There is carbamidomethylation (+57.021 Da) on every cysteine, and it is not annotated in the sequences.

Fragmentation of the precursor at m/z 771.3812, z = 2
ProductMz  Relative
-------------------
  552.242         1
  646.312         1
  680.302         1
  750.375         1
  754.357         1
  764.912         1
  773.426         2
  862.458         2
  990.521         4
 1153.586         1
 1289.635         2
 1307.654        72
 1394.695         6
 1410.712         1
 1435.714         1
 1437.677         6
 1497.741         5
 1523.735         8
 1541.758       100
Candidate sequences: {"FSPGYQIEK[hydroxyisobutyryl]SSGR": "outside chance, 35%"}
Neutral mass: 1540.748 Da
Peak identities: b5 552.242 | b6 680.302 | y7 862.458 | y8 990.521 | y9 1153.586 | y11-H2O 1289.635 | y11 1307.654 | y12 1394.695 | precursor 1541.758

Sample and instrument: The biological material was derived from Mus musculus. The sample: material: kidney. The proteins had been digested by trypsin. Which instrument? timsTOF Pro. Where isotope peaks gave a fragment's charge, it was converted to its singly charged m/z.